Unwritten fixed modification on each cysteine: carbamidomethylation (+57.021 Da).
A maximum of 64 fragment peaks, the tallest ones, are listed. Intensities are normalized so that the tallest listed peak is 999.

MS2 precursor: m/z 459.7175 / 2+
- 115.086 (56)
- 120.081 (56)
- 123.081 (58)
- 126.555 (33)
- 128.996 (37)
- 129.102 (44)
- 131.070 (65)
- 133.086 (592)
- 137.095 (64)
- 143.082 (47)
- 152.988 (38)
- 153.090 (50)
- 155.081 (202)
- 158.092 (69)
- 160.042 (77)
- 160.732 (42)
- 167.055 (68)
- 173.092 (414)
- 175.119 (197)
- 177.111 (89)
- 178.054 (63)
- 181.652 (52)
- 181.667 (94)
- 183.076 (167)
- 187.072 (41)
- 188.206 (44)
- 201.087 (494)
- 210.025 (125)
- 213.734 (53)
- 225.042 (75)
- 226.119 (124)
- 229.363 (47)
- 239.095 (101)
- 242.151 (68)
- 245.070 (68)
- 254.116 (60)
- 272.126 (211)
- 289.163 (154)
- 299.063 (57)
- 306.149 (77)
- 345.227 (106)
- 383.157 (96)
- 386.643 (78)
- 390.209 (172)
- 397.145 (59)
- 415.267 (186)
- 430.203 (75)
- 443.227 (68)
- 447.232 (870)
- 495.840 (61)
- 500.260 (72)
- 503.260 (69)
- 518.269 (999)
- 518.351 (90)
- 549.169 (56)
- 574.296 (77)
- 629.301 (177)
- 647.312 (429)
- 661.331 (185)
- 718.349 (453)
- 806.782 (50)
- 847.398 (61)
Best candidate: EAAEAGTGGR - almost certain
Precursor error: +0.2 ppm
Explained intensity: 58%
Cleavages seen: 7 of 9
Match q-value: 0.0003
Source protein: ATP-dependent Clp protease ATP-binding subunit ClpC1 (clpC1, P9WPC9)
Residues: 149-158
Peaks accounted for: AA-28 internal = 115.086 | AA internal = 143.082 | y1-17 = 158.092 | a2 = 173.092 | y1 = 175.119 | b2-18 = 183.076 | b2 = 201.087 | b3-18 = 254.116 | b3 = 272.126 | y3 = 289.163 | b4-18 = 383.157 | y4 = 390.209 | y5-17 = 430.203 | y5 = 447.232 | y6-18 = 500.260 | y6 = 518.269 | y7-18 = 629.301 | y7 = 647.312 | y8 = 718.349

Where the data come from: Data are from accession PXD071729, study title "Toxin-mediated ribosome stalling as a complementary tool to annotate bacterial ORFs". Organism of origin: Mycobacterium tuberculosis H37Rv. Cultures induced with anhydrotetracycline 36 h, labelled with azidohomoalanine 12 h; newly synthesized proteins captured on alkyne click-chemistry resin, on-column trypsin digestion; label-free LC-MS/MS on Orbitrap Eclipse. Digestion: trypsin. Instrument: Orbitrap Eclipse.